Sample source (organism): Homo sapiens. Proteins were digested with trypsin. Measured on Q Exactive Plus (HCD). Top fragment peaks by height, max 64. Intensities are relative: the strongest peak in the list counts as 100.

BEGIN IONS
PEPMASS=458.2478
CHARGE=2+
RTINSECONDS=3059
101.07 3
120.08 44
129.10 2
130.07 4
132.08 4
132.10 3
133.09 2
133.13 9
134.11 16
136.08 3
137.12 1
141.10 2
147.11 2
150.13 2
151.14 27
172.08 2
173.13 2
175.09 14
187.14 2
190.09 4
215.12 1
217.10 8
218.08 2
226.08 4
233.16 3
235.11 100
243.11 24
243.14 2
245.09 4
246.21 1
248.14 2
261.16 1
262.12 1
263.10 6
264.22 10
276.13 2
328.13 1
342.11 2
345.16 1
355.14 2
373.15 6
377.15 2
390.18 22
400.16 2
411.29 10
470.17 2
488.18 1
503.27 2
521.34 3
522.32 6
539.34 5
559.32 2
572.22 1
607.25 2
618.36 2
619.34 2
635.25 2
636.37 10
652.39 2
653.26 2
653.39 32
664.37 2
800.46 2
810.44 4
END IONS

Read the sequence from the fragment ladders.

Precursor m/z 458.2478 at 2+ works out to 914.481 Da neutral mass.

From the C-terminus, the y series, with water plus one proton (19.018) as its origin:
y1 151.14: +132.12 = K(+4.03)
y2 264.22: +113.08 = L/I
y3 411.29: +147.07 = F
y4 539.34: +128.05 = Q
y5 653.39: +114.05 = N
y6 800.46: +147.07 = F
From the last y ion to the intact peptide (MH+): 115.03 = D

b ladder as read from the N-terminus, with a proton (1.007) as the base:
b2 263.10: +262.09 = perhaps D + F, or M + M (order unknown)
b3 377.15: +114.05 = N

Result: DFNQFIK(+4), 914.480 Da (calculated). The ladders do not distinguish L from I.

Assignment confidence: 99%
Explained peaks: 101.07 immonium Q, 120.08 immonium F, 133.13 y1-H2O, 134.11 y1-NH3, 151.14 y1, 215.12 internal-NQ-CO, 233.16 internal-FI-CO, 235.11 a2, 243.11 internal-NQ, 245.09 b2-H2O, 246.21 y2-H2O, 248.14 internal-QF-CO, 261.16 internal-FI, 262.12 internal-FN, 263.10 b2, 264.22 y2, 276.13 internal-QF, 377.15 b3, 390.18 internal-FNQ, 411.29 y3, 488.18 b4-NH3, 503.27 internal-NQFI, 521.34 y4-H2O, 522.32 y4-NH3, 539.34 y4, 635.25 b5-NH3, 636.37 y5-NH3, 653.39 y5, 800.46 y6